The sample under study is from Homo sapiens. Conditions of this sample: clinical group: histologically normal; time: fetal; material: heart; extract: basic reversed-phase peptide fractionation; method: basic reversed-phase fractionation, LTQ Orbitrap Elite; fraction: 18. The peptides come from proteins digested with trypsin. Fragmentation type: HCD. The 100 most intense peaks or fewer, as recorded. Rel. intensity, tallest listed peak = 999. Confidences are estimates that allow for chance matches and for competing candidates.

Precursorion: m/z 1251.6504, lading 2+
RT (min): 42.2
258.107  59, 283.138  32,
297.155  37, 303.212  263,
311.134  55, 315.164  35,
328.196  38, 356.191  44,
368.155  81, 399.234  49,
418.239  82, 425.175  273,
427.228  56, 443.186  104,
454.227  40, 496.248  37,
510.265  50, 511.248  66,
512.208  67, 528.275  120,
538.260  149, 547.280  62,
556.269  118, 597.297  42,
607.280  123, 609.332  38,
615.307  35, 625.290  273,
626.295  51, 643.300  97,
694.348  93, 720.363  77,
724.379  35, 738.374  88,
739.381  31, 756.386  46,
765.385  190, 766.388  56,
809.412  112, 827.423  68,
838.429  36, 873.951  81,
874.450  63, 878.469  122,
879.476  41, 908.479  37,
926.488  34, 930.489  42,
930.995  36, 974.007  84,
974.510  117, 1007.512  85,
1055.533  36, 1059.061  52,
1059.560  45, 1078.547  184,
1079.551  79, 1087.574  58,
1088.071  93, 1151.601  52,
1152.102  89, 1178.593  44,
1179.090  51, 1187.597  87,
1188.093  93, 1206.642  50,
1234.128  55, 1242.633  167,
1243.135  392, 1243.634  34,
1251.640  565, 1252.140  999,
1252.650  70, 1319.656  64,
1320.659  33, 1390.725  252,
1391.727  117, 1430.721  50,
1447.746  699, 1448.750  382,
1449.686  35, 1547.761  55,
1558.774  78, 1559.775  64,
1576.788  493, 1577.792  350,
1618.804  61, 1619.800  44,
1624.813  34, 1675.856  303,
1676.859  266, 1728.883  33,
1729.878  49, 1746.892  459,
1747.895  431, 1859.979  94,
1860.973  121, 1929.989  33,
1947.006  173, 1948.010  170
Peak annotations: {"303.212": "y2 +RK", "418.239": "y3 +D", "547.280": "y4 +E", "694.348": "y5 +F", "765.385": "y6 +A", "878.469": "y7 +I", "1007.512": "y8 +E", "1078.547": "y9 +A", "1206.642": "y10 +K", "1390.725": "y12 +PS", "1447.746": "y13 +G", "724.379": "y13++", "1576.788": "y14 +E", "1675.856": "y15 +V", "838.429": "y15++", "1746.892": "y16 +A", "873.951": "y16++", "1859.979": "y17 +I", "930.489": "y17++", "1947.006": "y18 +S", "974.007": "y18++", "1059.061": "y20++ +GL", "1087.574": "y21++ +G", "1151.601": "y23++ +GA", "258.107": "b3 +EAG", "443.186": "b6 +AGG", "556.269": "b7 +L", "643.300": "b8 +S", "756.386": "b9 +I", "827.423": "b10 +A", "926.488": "b11 +V", "1055.533": "b12 +E", "1624.813": "b18", "1178.593": "b24++", "1430.721": "y13-NH3", "1558.774": "y14-H2O", "1728.883": "y16-H2O", "1729.878": "y16-NH3", "1929.989": "y18-NH3", "311.134": "b4-H2O", "368.155": "b5-H2O", "425.175": "b6-H2O", "538.260": "b7-H2O", "625.290": "b8-H2O", "738.374": "b9-H2O", "809.412": "b10-H2O", "908.479": "b11-H2O", "528.275": "a7", "615.307": "a8", "1242.633": "parent-H2O++", "1243.135": "parent-NH3++", "1251.640": "parent++", "315.164": "int GGLS", "626.295": "b8-H2O isotope", "739.381": "b9-H2O isotope", "766.388": "y6 isotope", "874.450": "y16++ isotope", "879.476": "y7 isotope", "930.995": "y17++ isotope", "974.510": "y18++ isotope", "1059.560": "y20++ isotope", "1079.551": "y9 isotope", "1088.071": "y21++ isotope", "1152.102": "y23++ isotope", "1179.090": "b24++ isotope", "1243.634": "parent-NH3++ isotope", "1252.140": "parent++ isotope", "1252.650": "parent++ 2nd isotope", "1391.727": "y12 isotope", "1448.750": "y13 isotope", "1559.775": "y14-H2O isotope", "1577.792": "y14 isotope", "1676.859": "y15 isotope", "1747.895": "y16 isotope", "1860.973": "y17 isotope", "1948.010": "y18 isotope"}
Proposed peptide: EAGAGGLSIAVEGPSKAEIAFEDRK (confident, 99%)
Molecular formula: C108H176N30O38
Monoisotopic mass: 2501.2762 Da
Precursor mass error: +4.0 ppm
Intensity explained: 89%
Protein: Filamin-C (FLNC, Q14315)
Residues the ladder does not order: E1-A2, P14-S15